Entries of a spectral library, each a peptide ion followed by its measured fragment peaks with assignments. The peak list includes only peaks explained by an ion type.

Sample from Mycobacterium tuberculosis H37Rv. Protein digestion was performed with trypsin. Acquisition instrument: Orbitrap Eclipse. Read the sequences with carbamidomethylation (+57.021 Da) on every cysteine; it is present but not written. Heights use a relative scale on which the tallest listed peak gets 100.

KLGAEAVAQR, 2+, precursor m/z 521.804
(158.0930;2) (y1-NH3)
(171.1132;2) (int. LG)
(175.1194;11) (y1)
(214.1922;2) (a2)
(224.1762;5) (b2-H2O)
(225.1602;3) (b2-NH3)
(242.1869;5) (b2)
(286.1520;2) (y2-NH3)
(329.1465;3) (int. GAEA)
(357.1892;3) (y3-NH3)
(374.2159;5) (y3)
(473.2844;5) (y4)
(512.7994;2) (p-H2O(2+))
(513.2944;6) (p-NH3(2+))
(544.3218;15) (y5)
(669.3925;2) (b7)
(673.3641;14) (y6)
(744.4016;10) (y7)
(784.3992;2) (y8-NH3)
(801.4223;100) (y8)
(914.5045;58) (y9)
Reliability: 99%

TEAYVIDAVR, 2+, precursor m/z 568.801
(136.0757;16) (imm(Y))
(175.1189;21) (y1)
(203.1025;66) (a2)
(207.1128;13) (int. AY-CO)
(213.0867;6) (b2-H2O)
(231.0977;72) (b2)
(235.1075;7) (int. AY)
(284.1245;8) (b3-H2O)
(302.1352;37) (b3)
(345.2250;33) (y3)
(437.2030;5) (a4)
(460.2525;15) (y4)
(465.2006;6) (b4)
(573.3358;53) (y5)
(672.4048;54) (y6)
(835.4678;55) (y7)
(906.5032;100) (y8)
Reliability: 99%